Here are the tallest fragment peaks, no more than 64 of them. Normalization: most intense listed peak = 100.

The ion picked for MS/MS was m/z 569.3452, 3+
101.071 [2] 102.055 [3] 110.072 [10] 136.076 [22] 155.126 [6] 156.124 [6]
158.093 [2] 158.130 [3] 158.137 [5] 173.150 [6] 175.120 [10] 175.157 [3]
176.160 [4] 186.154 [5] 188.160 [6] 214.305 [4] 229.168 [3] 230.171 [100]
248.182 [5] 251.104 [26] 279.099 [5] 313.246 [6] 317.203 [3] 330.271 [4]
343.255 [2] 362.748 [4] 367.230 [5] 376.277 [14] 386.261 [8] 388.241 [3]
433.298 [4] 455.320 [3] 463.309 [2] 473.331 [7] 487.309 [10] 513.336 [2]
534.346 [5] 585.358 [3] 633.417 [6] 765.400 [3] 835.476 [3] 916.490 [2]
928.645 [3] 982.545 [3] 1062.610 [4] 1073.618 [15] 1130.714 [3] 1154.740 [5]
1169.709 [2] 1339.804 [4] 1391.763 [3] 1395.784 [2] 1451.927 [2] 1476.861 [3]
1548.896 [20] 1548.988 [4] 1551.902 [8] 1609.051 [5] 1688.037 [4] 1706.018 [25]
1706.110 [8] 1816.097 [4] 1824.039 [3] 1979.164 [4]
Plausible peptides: {"[TMT6plex]-HK[TMT6plex]FSDVTGK[TMT6plex]": 0.99}
Precursor error: +0.4 ppm; Intensity explained: 42%; Cleavages seen: 7 of 8; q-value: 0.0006; Protein: Myoferlin (MYOF, Q9NZM1); Residues: 883-891; Organism: Homo sapiens
Marked peaks:
101.071 [2] [?] 102.055 [3] [?] 110.072 [10] [immonium H] 136.076 [22] [?] 155.126 [6] [?] 156.124 [6] [?]
158.093 [2] [?] 158.130 [3] [?] 158.137 [5] [?] 173.150 [6] [?] 175.120 [10] [?] 175.157 [3] [?]
176.160 [4] [?] 186.154 [5] [?] 188.160 [6] [?] 214.305 [4] [?] 229.168 [3] [?] 230.171 [100] [tag ion]
248.182 [5] [?] 251.104 [26] [?] 279.099 [5] [?] 313.246 [6] [?] 317.203 [3] [?] 330.271 [4] [?]
343.255 [2] [?] 362.748 [4] [b(2)++] 367.230 [5] [b(1)] 376.277 [14] [y(1)] 386.261 [8] [?] 388.241 [3] [?]
433.298 [4] [y(2)] 455.320 [3] [?] 463.309 [2] [?] 473.331 [7] [?] 487.309 [10] [?] 513.336 [2] [?]
534.346 [5] [y(3)] 585.358 [3] [?] 633.417 [6] [y(4)] 765.400 [3] [?] 835.476 [3] [y(6)] 916.490 [2] [?]
928.645 [3] [?] 982.545 [3] [y(7)] 1062.610 [4] [?] 1073.618 [15] [b(5)] 1130.714 [3] [?] 1154.740 [5] [?]
1169.709 [2] [?] 1339.804 [4] [y(8)] 1391.763 [3] [?] 1395.784 [2] [?] 1451.927 [2] [?] 1476.861 [3] [?]
1548.896 [20] [?] 1548.988 [4] [?] 1551.902 [8] [?] 1609.051 [5] [?] 1688.037 [4] [?] 1706.018 [25] [parent]
1706.110 [8] [?] 1816.097 [4] [?] 1824.039 [3] [?] 1979.164 [4] [?]

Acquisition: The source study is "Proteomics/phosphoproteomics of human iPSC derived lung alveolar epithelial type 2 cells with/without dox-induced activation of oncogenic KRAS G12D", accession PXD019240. Sample from Homo sapiens. The sample was digested using trypsin. Recorded on Q Exactive HF-X. Fragment peaks have been charge-reduced to 1+ wherever their charge could be determined.